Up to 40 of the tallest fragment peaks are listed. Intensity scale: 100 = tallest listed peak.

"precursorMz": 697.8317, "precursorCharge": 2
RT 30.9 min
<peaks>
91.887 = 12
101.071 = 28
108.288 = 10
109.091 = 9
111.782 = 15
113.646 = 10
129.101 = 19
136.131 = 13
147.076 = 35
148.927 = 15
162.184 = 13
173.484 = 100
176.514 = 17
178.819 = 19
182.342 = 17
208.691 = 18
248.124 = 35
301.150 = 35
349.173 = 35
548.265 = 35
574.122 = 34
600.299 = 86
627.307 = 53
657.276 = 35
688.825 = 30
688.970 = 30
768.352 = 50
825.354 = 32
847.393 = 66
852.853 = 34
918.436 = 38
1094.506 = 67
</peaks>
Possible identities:
1. TAQPTQGYAQTTQ [almost certain]
Modified residues: none | Molecular formula: C58H91N17O23 | Matched intensity: 48% | Source protein: RNA-binding protein EWS (EWSR1, Q01844) | Location: 22-34 | Protein's organism: Homo sapiens | Stretches of unproven order: T1-Q3, P4-Q6, G7-Y8
Annotation: y10 1094.506, b8 847.393, b6 627.307, y7 768.352, b9 918.436, y2 248.124, b3 301.150, y5 548.265, y1 147.076, y3 349.173, parent-H2O^2+ 688.825, imm(Q) 101.071

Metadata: Organism of origin: Homo sapiens. Protease: none. MS/MS acquired on Orbitrap Fusion.